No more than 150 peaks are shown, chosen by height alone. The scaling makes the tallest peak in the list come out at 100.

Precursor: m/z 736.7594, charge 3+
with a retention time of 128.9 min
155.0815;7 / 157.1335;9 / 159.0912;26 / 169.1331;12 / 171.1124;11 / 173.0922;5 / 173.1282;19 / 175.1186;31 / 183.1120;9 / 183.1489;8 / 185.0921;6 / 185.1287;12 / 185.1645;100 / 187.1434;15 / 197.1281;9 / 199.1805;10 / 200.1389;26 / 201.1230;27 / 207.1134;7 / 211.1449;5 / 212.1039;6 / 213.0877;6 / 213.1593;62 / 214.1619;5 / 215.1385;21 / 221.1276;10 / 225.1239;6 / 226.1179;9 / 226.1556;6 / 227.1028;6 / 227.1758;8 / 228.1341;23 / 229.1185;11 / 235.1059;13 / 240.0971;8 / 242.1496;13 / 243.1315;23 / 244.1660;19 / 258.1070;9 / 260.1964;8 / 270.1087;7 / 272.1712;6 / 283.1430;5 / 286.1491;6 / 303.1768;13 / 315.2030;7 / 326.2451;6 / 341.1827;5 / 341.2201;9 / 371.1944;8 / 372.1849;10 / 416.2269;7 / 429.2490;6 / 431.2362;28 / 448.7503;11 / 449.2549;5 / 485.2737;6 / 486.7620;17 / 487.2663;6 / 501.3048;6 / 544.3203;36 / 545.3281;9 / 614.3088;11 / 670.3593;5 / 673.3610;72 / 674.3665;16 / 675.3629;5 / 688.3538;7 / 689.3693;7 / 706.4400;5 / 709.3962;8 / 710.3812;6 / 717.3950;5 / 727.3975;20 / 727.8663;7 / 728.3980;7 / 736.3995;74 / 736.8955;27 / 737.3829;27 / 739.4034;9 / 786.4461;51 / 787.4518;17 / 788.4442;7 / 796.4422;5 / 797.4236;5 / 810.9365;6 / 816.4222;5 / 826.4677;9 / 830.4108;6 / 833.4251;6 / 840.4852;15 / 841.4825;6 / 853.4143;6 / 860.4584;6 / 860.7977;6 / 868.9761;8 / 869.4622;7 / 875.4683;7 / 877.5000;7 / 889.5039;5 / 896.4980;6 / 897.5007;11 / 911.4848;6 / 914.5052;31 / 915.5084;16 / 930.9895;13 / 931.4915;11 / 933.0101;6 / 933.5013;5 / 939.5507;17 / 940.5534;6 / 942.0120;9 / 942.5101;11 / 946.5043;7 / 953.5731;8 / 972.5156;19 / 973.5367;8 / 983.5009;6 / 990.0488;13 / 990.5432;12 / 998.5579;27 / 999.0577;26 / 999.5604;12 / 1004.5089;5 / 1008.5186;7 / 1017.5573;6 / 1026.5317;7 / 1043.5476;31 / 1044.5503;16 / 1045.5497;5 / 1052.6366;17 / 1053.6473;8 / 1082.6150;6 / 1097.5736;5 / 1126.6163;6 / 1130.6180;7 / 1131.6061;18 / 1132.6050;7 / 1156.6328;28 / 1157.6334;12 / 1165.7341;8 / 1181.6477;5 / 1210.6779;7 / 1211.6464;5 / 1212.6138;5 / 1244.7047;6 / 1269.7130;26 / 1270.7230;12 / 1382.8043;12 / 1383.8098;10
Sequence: LVLEENKLLLEQLEIQQR (0.99)
Mods: none
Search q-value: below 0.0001
Precursor neutral mass: 2207.256 Da
Interpreted peaks: 175.1186 y1; 303.1768 y2; 431.2362 y3; 544.3203 y4; 673.3610 y5; 786.4461 y6; 914.5052 y7; 1043.5476 y8; 1156.6328 y9; 1269.7130 y10; 1382.8043 y11; 877.5000 y14^2; 942.0120 y15^2; 998.5579 y16^2; 213.1593 b2; 326.2451 b3; 826.4677 b7; 939.5507 b8; 1052.6366 b9; 286.1491 y2-NH3; 896.4980 y7-H2O; 448.7503 y7-H2O^2; 1026.5317 y8-NH3; 868.9761 y14-NH3^2; 933.0101 y15-H2O^2; 990.0488 y16-NH3^2; 185.1645 a2; 199.1805 internal LL-CO; 215.1385 internal LE-CO; 225.1239 internal LE-H2O; 227.1758 internal LL; 240.0971 internal EQ-H2O; 242.1496 internal QL; 243.1315 internal LE; 258.1070 internal EQ; 371.1944 internal LEQ; 372.1849 internal ENK; 485.2737 internal ENKL; 214.1619 b2 iso1; 449.2549 y7-H2O^2 iso1; 545.3281 y4 iso1; 674.3665 y5 iso1; 787.4518 y6 iso1; 915.5084 y7 iso1; 940.5534 b8 iso1; 942.5101 y15^2 iso1; 990.5432 y16-NH3^2 iso1; 999.0577 y16^2 iso1; 999.5604 y16^2 iso2; 1044.5503 y8 iso1; 1045.5497 y8 iso2; 1053.6473 b9 iso1; 1157.6334 y9 iso1; 1270.7230 y10 iso1; 1383.8098 y11 iso1

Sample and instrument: Species listed for the study: Homo sapiens and Mus musculus. The peptides come from proteins digested with trypsin. What were the spectra measured on? Q Exactive.